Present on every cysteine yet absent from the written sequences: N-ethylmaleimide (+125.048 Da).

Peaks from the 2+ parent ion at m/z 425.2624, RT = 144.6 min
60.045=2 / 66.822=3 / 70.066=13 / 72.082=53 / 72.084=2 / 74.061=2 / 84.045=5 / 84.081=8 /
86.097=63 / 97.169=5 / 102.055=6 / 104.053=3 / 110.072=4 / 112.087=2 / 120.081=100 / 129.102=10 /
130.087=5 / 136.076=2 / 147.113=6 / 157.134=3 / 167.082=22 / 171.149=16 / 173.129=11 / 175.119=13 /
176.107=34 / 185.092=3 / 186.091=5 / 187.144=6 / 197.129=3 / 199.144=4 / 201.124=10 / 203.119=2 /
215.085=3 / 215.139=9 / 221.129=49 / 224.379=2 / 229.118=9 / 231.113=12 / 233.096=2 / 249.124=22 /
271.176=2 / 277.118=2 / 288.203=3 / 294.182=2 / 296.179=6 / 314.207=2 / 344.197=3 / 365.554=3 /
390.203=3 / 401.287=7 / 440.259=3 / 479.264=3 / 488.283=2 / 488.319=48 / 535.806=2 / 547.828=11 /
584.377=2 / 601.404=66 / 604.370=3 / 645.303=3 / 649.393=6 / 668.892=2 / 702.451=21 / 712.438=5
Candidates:
- FTISLIR, 0.99
Mods: none
Molecular formula: C40H68N10O10
Calculated monoisotopic mass: 848.5120 Da
Matched intensity: 61%
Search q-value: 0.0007
Source protein: Integrator complex subunit 3 (IntS3, Q7PLS8)
Precursor neutral mass: 848.510 Da
Order not shown by the fragments: none
Fragment annotation:
120.081 → F immonium
601.404 → y5
86.097 → L/I immonium
221.129 → a2
488.319 → y4
249.124 → b2
702.451 → y6
175.119 → y1
231.113 → b2-H2O
173.129 → internal IS-CO
201.124 → internal IS
215.139 → internal TI
401.287 → y3
187.144 → internal TI-CO
197.129 → internal TI-H2O
288.203 → y2
344.197 → b3-H2O
271.176 → y2-NH3
74.061 → T immonium
60.045 → S immonium
584.377 → y5-NH3
112.087 → R-NH3 immonium
314.207 → internal ISL

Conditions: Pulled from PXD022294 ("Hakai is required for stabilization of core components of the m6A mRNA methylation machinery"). Organism of origin: Drosophila melanogaster. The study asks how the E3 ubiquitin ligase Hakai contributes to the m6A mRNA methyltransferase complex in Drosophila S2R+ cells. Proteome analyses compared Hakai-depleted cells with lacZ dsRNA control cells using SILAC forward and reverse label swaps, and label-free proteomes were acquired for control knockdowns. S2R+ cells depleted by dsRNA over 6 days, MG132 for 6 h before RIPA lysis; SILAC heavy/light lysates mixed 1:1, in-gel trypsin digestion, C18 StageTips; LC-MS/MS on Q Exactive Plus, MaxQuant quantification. Experimental condition: strain: S2R+; material: cells; genotype: control knockdown (lacZ dsRNA). Protease: trypsin. Which instrument and fragmentation? Q Exactive Plus and HCD.